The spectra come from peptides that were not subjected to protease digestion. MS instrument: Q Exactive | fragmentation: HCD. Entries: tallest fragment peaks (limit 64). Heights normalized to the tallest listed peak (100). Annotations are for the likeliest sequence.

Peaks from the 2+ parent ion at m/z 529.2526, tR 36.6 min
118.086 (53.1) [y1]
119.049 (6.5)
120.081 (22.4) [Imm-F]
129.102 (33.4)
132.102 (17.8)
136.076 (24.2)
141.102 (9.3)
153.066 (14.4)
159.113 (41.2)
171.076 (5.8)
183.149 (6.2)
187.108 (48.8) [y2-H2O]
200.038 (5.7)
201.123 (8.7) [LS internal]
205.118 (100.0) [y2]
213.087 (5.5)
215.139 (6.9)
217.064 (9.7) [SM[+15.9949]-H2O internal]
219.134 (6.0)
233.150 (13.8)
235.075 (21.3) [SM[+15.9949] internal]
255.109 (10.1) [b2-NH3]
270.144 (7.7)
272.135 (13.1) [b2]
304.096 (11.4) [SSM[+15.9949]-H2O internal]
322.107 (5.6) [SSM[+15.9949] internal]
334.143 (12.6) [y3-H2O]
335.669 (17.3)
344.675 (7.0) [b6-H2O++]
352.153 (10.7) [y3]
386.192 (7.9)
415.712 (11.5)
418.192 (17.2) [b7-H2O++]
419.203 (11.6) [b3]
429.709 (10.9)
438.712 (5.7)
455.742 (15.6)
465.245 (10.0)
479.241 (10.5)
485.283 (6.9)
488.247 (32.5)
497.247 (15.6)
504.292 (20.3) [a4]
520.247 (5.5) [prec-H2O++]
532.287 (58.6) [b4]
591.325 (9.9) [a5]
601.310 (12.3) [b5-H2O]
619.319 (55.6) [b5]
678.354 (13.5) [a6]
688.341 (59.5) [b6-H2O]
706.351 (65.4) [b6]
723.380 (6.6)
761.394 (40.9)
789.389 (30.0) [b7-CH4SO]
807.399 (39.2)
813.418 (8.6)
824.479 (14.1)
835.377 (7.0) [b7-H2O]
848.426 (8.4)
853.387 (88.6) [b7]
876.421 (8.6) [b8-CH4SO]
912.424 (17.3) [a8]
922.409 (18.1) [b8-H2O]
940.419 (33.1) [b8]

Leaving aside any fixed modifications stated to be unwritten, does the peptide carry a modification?
Yes, it has oxidation on M7.

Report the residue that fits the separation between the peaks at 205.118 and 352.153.
Spacing 147.035 -> methionine (M) with oxidation, residue mass 147.035.

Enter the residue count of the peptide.
Length: 9 residues.

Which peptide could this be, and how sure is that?
DRFLSSM[+15.9949]SV
Match confidence: 99%